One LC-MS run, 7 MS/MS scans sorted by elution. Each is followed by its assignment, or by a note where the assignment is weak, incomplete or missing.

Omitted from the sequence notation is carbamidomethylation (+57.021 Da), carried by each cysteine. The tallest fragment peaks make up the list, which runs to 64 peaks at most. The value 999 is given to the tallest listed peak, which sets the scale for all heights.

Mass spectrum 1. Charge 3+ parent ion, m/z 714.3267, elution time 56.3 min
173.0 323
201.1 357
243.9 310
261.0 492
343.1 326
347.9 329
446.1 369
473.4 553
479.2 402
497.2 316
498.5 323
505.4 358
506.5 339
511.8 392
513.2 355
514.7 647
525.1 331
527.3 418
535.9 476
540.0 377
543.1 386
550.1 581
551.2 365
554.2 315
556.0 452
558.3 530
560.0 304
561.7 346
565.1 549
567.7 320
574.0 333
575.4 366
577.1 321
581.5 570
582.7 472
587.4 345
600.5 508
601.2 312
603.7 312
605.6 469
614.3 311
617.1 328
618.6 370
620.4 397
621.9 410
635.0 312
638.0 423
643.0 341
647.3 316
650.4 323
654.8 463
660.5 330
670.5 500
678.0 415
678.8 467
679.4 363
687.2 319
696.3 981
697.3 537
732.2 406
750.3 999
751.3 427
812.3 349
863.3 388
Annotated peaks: {"y2 +NK": 261.0, "y4 +AF": 479.2, "y5 +A": 550.1, "y6 +E": 679.4, "y7 +A": 750.3, "y8 +I": 863.3, "b7": 812.3, "b9 2+ +TD": 514.7, "b12 2+ +YSI": 696.3, "y7 M+1": 751.3}
Assignment: N[+0.9840]KHMNADTDYSIAEAAFNK
Posterior probability: 65%
Runners-up: NKHMN[+0.9840]ADTDYSIAEAAFNK 30%
Protein's organism: Escherichia coli

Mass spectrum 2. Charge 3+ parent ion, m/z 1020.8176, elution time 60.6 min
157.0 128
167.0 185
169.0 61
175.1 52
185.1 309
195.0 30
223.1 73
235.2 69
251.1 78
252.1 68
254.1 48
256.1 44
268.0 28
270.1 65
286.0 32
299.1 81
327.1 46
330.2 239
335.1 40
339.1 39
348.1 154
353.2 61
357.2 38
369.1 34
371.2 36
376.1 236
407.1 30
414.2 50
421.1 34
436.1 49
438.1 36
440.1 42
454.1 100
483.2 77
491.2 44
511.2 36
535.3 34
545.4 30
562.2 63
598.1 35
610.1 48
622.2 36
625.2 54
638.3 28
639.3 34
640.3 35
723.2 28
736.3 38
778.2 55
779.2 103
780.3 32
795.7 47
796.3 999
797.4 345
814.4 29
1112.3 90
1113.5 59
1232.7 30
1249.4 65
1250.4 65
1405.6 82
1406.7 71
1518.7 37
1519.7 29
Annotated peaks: {"y1 +R": 175.1, "y3 +NS": 376.1, "y4 +D": 491.2, "y5 +A": 562.2, "y7 +PH": 796.3, "y11": 1112.3, "y12 +H": 1249.4, "y14 +GV": 1405.6, "y15 +I": 1518.7, "b2 +PS": 185.1, "b3 +Y": 348.1, "b4 +Y": 511.2, "b5 +S": 598.1, "y7-NH3": 779.2, "b2-H2O": 167.0, "b3-H2O": 330.2, "a4": 483.2, "a2 or y1-H2O": 157.0, "y7-NH3 M+1": 780.3, "y7 M+1": 797.4, "y11 M+1": 1113.5, "y14 M+1": 1406.7, "y15 M+1": 1519.7}
Assignment: PSYYSPATTTTTASLIGVHGSGDPHADNSR
Posterior probability: 90%
Error: +2.9 ppm | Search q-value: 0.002 | Peptide ends: one end was not made by the enzyme | Order taken from the database: P1-S2, P6-L15, G17-V18, G20-D23, P24-H25, N28-S29

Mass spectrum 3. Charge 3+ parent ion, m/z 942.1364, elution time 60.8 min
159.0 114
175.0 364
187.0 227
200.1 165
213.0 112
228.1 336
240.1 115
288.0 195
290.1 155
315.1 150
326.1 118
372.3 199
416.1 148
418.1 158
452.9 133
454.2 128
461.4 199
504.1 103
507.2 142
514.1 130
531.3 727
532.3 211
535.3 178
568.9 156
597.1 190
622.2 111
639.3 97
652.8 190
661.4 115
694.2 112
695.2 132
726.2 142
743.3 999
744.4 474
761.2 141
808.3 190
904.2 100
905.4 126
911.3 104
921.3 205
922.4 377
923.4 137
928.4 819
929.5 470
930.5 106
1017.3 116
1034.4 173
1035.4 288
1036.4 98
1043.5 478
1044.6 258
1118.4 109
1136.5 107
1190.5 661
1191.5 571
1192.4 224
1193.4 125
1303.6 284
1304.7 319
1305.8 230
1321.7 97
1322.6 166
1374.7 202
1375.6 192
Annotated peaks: {"y1 +R": 175.0, "y2 +D": 290.1, "y3 +K": 418.1, "y4 +L": 531.3, "y6 +PD": 743.3, "y6 2+": 372.3, "y8 +GQ": 928.4, "y9 +D": 1043.5, "y10 +F": 1190.5, "y11 +L": 1303.6, "y12 +A": 1374.7, "b2 +LN": 228.1, "b5 +IGH": 535.3, "b6 +S": 622.2, "b8 +N[+0.9840]A": 808.3, "b9 +N": 922.4, "b10 +I": 1035.4, "b11 2+ +T": 568.9, "b13 +GE": 1322.6, "b15 2+ +QA": 761.2, "b9-NH3": 905.4, "b11-H2O": 1118.4, "a2": 200.1, "b13-H2O 2+ or y11 2+": 652.8, "b14 2+ or y6-NH3": 726.2, "b11 or y21-H2O 2+": 1136.5, "y4 M+1": 532.3, "y6 M+1": 744.4, "b9 M+1": 923.4, "y8 M+1": 929.5, "b10 M+1": 1036.4, "y10 M+1": 1191.5, "y12 M+1": 1375.6}
Assignment: LNIGHSN[+0.9840]ANITGEQALFDGQPDLKDR
Posterior probability: 70%
Runners-up: LNIGHSNAN[+0.9840]ITGEQALFDGQPDLKDR 25%

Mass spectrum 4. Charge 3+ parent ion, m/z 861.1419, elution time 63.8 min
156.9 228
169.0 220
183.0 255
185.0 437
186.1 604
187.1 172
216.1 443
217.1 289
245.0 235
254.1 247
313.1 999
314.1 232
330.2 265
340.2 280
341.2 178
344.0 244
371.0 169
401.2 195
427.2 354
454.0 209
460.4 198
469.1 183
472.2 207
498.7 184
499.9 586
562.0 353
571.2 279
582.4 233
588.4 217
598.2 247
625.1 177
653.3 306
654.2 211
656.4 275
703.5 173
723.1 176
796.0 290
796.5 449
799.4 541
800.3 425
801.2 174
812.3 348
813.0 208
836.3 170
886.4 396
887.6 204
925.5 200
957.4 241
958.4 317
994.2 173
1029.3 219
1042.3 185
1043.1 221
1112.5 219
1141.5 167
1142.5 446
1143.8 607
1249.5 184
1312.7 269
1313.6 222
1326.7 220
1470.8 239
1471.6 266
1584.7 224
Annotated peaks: {"y5": 588.4, "y7 +PN": 799.4, "y8 +S": 886.4, "y9 +A": 957.4, "y11 +NA": 1142.5, "y13 +GI": 1312.7, "y15 +SA": 1470.8, "y17 3+ +VL": 562.0, "y21 2+": 1042.3, "b2 +GQ": 186.1, "y3-H2O": 313.1, "y5-NH3": 571.2, "b2-NH3": 169.0, "b17 2+ or b25 3+": 812.3, "y8 M+1": 887.6, "y13 M+1": 1313.6, "y15 M+1": 1471.6}
Assignment: GQPSKPFVGVLSAGINAASPNKELAK isolated at M+1
Posterior probability: 50%
Runners-up: GQPSKPFVGVLSAGINAASPN[+0.9840]KELAK 15%; GQ[+0.9840]PSKPFVGVLSAGINAASPNKELAK 15%; other 20%

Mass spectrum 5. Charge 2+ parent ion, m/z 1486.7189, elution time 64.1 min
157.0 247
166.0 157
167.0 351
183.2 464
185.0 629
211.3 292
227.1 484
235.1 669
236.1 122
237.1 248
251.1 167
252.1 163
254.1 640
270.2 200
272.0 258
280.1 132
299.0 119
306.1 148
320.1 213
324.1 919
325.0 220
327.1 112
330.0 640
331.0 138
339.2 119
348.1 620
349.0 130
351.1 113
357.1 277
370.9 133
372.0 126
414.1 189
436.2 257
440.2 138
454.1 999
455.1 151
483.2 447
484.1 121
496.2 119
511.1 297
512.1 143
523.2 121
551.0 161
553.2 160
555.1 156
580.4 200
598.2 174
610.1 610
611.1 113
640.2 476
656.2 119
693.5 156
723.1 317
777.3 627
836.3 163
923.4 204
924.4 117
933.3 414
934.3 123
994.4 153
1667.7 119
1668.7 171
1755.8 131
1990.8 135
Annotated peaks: {"y2 +HA": 227.1, "y3 +P": 324.1, "y5 +GD": 496.2, "y7 +GS": 640.2, "y8 +H": 777.3, "y10 +GV": 933.3, "y21": 1990.8, "b3 +SSP": 272.0, "y3-H2O": 306.1, "b2-H2O": 157.0, "b3-H2O": 254.1, "a4": 357.1, "a5": 454.1, "y10 M+1": 934.3}
Assignment: SSPLPSYYSPATTTTTASLIGVHGSGDPHA
Posterior probability: 90%
Error: +1.1 ppm | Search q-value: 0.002 | Peptide ends: one end was not made by the enzyme | Order taken from the database: S1-P3, L4-S9, P10-I20, G21-V22, G24-S25, G26-D27, H29-A30

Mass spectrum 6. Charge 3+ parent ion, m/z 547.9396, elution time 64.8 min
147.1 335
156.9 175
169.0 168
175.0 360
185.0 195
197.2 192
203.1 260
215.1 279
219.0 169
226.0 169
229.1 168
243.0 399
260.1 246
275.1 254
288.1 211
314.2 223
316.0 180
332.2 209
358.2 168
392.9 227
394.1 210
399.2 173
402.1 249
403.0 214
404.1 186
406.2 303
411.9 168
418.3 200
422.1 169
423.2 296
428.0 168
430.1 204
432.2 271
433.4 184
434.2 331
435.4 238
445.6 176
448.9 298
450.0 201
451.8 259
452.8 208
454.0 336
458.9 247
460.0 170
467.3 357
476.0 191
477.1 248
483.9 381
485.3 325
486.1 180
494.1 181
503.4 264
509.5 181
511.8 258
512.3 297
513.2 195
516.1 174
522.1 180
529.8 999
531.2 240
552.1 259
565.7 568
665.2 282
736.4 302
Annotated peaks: {"y1 +K": 147.1, "y2 +L": 260.1, "y3 +Y": 423.2, "y6 +AIE": 736.4, "b4": 402.1, "b5 2+ +M[+15.9949]": 275.1, "b8 2+ +LDE": 454.0, "y3-NH3": 406.2, "b5-H2O": 531.2}
Assignment: DKASM[+15.9949]LDEAIEYLK
Posterior probability: 99%
Error: +0.1 ppm | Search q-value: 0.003 | Peptide ends: one end was not made by the enzyme | Order taken from the database: D1-S4, L6-E8, A9-E11

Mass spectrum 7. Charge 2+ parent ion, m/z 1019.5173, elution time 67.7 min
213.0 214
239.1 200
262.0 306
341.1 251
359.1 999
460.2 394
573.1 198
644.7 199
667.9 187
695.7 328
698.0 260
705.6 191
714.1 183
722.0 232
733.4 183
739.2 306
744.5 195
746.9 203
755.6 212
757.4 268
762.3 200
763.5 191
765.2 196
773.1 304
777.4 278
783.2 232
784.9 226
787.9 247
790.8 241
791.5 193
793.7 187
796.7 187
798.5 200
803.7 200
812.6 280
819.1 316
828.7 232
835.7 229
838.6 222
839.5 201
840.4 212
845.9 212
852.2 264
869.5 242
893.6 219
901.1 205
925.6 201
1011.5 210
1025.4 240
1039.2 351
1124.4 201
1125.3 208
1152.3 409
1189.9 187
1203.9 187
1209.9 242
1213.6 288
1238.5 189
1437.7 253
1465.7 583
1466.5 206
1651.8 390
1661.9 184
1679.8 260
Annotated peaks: {"y2 +DK": 262.0, "y3 +P": 359.1, "y4 +T": 460.2, "y5 +I": 573.1, "y7 +AE": 773.1, "b10": 1039.2, "b11 +L": 1152.3, "b14 +LAE": 1465.7, "b14 2+": 733.4, "b16 +IT": 1679.8, "b16 2+": 840.4, "y3-H2O": 341.1, "a7": 739.2, "b14 M+1": 1466.5}
Assignment: DRFGGYAQSGLLAEITPDK
Posterior probability: 75%
Runners-up: other 25%

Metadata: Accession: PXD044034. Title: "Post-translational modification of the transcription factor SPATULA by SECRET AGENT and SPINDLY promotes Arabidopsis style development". Sampled organism(s): Arabidopsis thaliana. Experimental condition: material: inflorescence. The proteins underwent trypsin digestion. Instrument: Orbitrap Fusion; fragmentation: HCD. MS2 resolution: low (0.5 m/z tolerance).